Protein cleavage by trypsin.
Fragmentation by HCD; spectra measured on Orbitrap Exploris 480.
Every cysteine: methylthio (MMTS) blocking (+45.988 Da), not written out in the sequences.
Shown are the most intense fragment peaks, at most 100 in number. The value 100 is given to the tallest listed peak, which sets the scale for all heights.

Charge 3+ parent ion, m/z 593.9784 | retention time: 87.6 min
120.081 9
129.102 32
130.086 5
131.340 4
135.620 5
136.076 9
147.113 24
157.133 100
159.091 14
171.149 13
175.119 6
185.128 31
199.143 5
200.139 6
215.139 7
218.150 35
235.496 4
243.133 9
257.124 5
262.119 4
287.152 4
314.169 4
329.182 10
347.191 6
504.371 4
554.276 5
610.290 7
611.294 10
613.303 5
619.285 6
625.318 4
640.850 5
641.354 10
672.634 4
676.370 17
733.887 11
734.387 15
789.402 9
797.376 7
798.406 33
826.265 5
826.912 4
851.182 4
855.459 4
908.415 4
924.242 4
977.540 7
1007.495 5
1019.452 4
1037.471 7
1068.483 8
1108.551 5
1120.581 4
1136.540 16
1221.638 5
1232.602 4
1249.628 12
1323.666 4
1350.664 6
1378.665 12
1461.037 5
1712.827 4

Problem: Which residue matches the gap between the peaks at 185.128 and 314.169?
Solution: Peak-to-peak difference 129.041; matches glutamate (E), residue mass 129.043.

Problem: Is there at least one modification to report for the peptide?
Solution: None.

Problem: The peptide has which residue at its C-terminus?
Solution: Lysine, K.

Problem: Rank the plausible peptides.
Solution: ALEDAFRPYGTVLEAK
Confidence: firm, 99%

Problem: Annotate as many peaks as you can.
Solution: 147.113 y1 | 218.150 y2 | 347.191 y3 | 640.850 y11++ | 676.370 y12++ | 733.887 y13++ | 798.406 y14++ | 185.128 b2 | 314.169 b3 | 611.294 b11++ | 129.102 y1-H2O | 130.086 y1-NH3 | 200.139 y2-H2O | 329.182 y3-H2O | 789.402 y14-H2O++ | 157.133 a2 | 215.139 LE-CO internal | 243.133 LE internal | 120.081 immonium F | 136.076 immonium Y | 734.387 y13++ isotope

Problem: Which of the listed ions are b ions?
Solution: b2, b3 and b11.

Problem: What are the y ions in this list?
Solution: y1, y2, y3, y11, y12, y13 and y14.